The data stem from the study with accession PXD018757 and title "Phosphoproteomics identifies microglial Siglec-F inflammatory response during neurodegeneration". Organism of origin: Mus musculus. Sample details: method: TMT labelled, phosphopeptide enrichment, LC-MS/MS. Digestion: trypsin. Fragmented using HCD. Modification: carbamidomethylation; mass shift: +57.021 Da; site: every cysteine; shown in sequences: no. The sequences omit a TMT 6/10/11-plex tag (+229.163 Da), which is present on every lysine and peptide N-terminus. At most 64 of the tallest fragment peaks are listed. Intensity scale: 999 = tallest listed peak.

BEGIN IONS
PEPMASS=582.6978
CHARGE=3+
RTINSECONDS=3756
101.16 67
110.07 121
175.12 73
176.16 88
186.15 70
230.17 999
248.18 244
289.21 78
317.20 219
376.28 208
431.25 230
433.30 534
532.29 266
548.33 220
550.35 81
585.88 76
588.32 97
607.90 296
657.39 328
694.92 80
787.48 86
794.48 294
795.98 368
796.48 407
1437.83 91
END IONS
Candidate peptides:
- SNTPIKVDGK, probability 0.99
Elemental formula: C69[13C]12H139N16[15N]3O22; Precursor mass error: +3.4 ppm; Share of listed intensity explained: 62%; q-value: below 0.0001; Measured neutral mass: 1745.072 Da
Fragment annotation: 376.28 = y1, 433.30 = y2, 548.33 = y3, 607.90 = y7^2+, 317.20 = b1, 431.25 = b2, 532.29 = b3, 550.35 = b6^2+, 657.39 = b8^2+, 289.21 = a1, 230.17 = tag ion